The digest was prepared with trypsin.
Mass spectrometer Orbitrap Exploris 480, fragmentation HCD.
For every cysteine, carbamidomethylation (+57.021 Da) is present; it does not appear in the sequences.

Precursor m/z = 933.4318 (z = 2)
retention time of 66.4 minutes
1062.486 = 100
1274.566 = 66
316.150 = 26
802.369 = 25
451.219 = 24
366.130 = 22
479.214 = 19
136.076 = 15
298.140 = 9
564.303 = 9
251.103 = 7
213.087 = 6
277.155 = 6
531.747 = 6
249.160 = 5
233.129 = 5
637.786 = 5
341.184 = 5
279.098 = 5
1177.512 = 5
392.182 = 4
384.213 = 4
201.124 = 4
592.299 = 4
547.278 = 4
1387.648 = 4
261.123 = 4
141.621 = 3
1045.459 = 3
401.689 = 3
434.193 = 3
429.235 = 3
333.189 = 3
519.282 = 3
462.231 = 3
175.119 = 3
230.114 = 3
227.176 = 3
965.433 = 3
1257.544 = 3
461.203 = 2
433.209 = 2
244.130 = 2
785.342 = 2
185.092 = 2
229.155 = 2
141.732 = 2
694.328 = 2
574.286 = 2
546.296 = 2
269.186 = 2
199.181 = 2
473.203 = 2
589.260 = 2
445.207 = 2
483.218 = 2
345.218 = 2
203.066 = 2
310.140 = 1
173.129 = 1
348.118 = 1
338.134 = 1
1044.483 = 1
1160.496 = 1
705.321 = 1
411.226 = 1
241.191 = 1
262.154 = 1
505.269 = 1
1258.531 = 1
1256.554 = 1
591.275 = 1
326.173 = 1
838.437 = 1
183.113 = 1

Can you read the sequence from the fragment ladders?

The uncharged mass of the precursor at m/z 933.4318 (2+) is 1864.849 Da.

y-ion series, C-terminus onward, starting at 19.018 (water plus a proton):
y1 175.119: +156.101 = R
y2 262.154: +87.035 = S
y3 333.189: +71.035 = A
y4 462.231: +129.042 = E
y5 591.275: +129.044 = E
y6 705.321: +114.046 = N
y7 802.369: +97.048 = P
y8 965.433: +163.064 = Y
y9 1062.486: +97.053 = P
y10 1177.512: +115.026 = D
y11 1274.566: +97.054 = P
y12 1387.648: +113.082 = L/I
Subtract the last y ion from the whole peptide (MH+): 478.21 = a gap that this step does not resolve

For the b series, read from the N-terminus and start from a proton (1.007):
b2 201.124: +200.117 = a gap consistent with L/I + S, or T + V
b3 316.150: +115.026 = D
b4 479.214: +163.064 = Y
b5 592.299: +113.085 = L/I

Partial sequence: [gap 200.117]DYLPDPYPNEEASR. Each L may be isoleucine.

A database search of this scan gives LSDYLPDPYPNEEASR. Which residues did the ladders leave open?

Gap 200.117 -> LS (200.116)
Its calculated mass is 1864.848 Da, and the precursor gives 1864.849.

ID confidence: 0.99
Peak annotations:
y1	175.119
y2	262.154
y3	333.189
y4	462.231
y5	591.275
y6	705.321
y7	802.369
y8	965.433
y8^2	483.218
y9	1062.486
y9^2	531.747
y10	1177.512
y10^2	589.260
y11	1274.566
y11^2	637.786
y12	1387.648
y12^2	694.328
b2	201.124
b3	316.150
b4	479.214
b5	592.299
y4-NH3	445.207
y7-NH3	785.342
y9-H2O	1044.483
y9-NH3	1045.459
y10-NH3	1160.496
y11-H2O	1256.554
y11-NH3	1257.544
b2-H2O	183.113
b3-H2O	298.140
b4-H2O	461.203
b5-H2O	574.286
a2	173.129
a4	451.219
a5	564.303
internal PD-CO	185.092
internal SD	203.066
internal PD	213.087
internal PY-CO	233.129
internal YL-CO	249.160
internal DY-CO	251.103
internal PY	261.123
internal YL	277.155
internal DY	279.098
internal PDP	310.140
internal LPD	326.173
internal SDY-H2O	348.118
internal SDY	366.130
internal DYL	392.182
internal PDPY	473.203
immonium Y	136.076